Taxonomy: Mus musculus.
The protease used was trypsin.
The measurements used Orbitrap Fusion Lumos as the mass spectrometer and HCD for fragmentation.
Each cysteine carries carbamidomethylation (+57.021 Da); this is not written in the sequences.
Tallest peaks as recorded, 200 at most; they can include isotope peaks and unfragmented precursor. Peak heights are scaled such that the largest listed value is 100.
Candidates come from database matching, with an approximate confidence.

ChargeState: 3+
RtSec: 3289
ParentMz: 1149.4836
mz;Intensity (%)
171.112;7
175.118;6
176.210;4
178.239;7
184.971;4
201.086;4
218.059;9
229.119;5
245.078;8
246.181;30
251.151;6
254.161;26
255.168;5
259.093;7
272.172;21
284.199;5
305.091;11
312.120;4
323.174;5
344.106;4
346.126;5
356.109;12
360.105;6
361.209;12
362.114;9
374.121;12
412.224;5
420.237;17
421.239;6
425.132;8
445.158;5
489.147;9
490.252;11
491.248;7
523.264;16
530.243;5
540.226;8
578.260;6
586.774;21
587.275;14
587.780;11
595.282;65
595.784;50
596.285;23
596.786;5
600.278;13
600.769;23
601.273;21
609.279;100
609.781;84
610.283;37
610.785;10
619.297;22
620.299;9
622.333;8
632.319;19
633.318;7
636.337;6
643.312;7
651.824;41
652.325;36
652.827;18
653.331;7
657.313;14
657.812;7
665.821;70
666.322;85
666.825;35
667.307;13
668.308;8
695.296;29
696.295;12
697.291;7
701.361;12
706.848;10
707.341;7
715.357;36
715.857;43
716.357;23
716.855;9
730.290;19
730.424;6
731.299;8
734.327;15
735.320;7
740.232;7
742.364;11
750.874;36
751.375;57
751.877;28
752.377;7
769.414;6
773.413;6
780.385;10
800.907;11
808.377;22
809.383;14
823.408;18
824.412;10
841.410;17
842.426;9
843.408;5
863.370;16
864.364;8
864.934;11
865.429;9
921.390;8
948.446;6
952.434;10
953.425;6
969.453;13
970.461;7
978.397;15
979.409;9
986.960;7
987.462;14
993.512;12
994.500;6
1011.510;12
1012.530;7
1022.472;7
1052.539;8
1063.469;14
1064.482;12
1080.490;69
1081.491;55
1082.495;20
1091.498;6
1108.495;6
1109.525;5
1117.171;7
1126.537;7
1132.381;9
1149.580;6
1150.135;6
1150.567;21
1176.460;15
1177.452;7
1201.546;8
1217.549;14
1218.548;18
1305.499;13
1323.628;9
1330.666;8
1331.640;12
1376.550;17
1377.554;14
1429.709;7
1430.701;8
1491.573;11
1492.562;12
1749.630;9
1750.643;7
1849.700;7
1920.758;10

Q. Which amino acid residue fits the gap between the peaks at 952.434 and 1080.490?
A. They sit 128.056 apart, and that matches glutamine (Q) (residue mass 128.059).

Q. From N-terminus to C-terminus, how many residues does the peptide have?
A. The peptide is 31 residues long.

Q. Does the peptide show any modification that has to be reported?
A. Modified: yes (phosphorylation on S22).

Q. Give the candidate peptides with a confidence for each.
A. CGSGPVHISGQHLVAVEEDAES[+79.9663]EDEDEEDVK [confident]

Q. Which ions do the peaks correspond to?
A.
  246.18 y2
  361.21 y3
  490.25 y4
  619.30 y5
  734.33 y6
  863.37 y7
  978.40 y8
  218.06 b2
  305.09 b3
  362.11 b4
  695.30 b7
  808.38 b8
  952.43 b10
  1080.49 b11
  1217.55 b12
  609.28 b12 2+
  665.82 b13 2+
  1429.71 b14
  715.36 b14 2+
  750.87 b15 2+
  864.93 b17 2+
  986.96 b19 2+
  1022.47 b20 2+
  1176.46 y10-H3PO4
  1305.50 y11-H3PO4
  1491.57 y13-H3PO4
  1749.63 y15-H3PO4
  344.11 b4-H2O
  540.23 b6-H2O
  1063.47 b11-NH3
  600.28 b12-H2O 2+
  600.77 b12-NH3 2+
  657.31 b13-NH3 2+
  706.85 b14-NH3 2+
  742.36 b15-NH3 2+
  780.39 a8
  171.11 internal-VA
  201.09 internal-AE
  229.12 internal-VE
  245.08 internal-ED
  251.15 internal-HI
  259.09 internal-EE
  284.20 internal-LVA
  356.11 internal-EED-H2O
  360.11 internal-DED
  374.12 internal-EED
  445.16 internal-EEDA
  489.15 internal-EDED
  601.27 b12-NH3 2+ 13C
  609.78 b12 2+ 13C
  610.28 b12 2+ 13C2
  610.79 b12 2+ 13C3
  620.30 y5 13C
  657.81 b13-NH3 2+ 13C
  666.32 b13 2+ 13C
  666.83 b13 2+ 13C2
  696.30 b7 13C
  715.86 b14 2+ 13C
  716.36 b14 2+ 13C2
  716.86 b14 2+ 13C3
  751.38 b15 2+ 13C
  751.88 b15 2+ 13C2
  752.38 b15 2+ 13C3
  809.38 b8 13C
  865.43 b17 2+ 13C
  987.46 b19 2+ 13C
  1081.49 b11 13C
  1082.50 b11 13C2
  1218.55 b12 13C
  1430.70 b14 13C
  1750.64 y15-H3PO4 13C